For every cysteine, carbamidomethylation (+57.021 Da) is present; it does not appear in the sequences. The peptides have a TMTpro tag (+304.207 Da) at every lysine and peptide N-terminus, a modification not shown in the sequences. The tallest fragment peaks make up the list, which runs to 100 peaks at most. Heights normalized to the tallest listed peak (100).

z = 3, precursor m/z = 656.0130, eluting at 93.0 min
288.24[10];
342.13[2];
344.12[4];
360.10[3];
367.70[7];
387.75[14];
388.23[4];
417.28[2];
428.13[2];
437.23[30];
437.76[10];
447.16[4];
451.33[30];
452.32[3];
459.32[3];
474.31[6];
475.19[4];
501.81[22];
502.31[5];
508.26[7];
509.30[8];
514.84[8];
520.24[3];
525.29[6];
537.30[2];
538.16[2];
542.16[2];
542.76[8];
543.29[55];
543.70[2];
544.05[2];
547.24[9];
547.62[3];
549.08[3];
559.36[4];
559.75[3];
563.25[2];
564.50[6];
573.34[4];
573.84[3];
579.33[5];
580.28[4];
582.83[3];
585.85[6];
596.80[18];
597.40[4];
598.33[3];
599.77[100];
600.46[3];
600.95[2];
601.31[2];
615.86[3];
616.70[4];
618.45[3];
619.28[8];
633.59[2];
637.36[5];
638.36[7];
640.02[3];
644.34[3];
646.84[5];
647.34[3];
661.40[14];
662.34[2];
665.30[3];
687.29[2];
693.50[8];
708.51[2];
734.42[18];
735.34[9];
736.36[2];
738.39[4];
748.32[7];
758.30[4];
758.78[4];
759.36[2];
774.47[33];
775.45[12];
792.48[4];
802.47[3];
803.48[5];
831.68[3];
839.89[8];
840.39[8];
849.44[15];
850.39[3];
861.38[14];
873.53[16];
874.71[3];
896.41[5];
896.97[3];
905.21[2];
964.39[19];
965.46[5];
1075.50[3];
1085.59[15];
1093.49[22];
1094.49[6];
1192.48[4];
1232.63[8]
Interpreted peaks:
- y2 +LR, 288.24
- y3 +E, 417.28
- y4 +G, 474.31
- y5 +Y, 637.36
- y6 +P, 734.42
- y7 +D, 849.44
- y8 +D, 964.39
- y9 +E, 1093.49
- y9(2+), 547.24
- y10 +V, 1192.48
- y10(2+), 596.80
- b3 +GLW, 661.40
- b4 +I, 774.47
- b4(2+), 387.75
- b5 +V, 873.53
- b6(2+) +E, 501.81
- b8 +DD, 1232.63
- b12(2+), 839.89
- y5-H2O, 619.28
- b3 isotope, 662.34
- y6 isotope, 735.34
- y7 isotope, 850.39
- b5 isotope, 874.71
- y8 isotope, 965.46
- y9 isotope, 1094.49
Proposed sequence: GLWIVEDDPYGELR [very high]
Mods: only the fixed ones
Monoisotopic mass: 1965.0168 Da
Matched intensity: 34%
Cleavages seen: 10 of 13
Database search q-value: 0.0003
Protein: Aromatic-amino-acid aminotransferase (KY5_4552, A0A291QCQ6)
Taxon: Streptomyces formicae

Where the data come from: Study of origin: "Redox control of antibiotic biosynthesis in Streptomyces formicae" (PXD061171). The biological material was derived from Streptomyces formicae. The sample: material: whole-cell biomass; medium: SFM agar; time: 5 days growth. Proteins were digested with trypsin. Acquisition details: instrument Orbitrap Eclipse, fragmentation CID. Expect fragment mass errors of up to 0.5 m/z.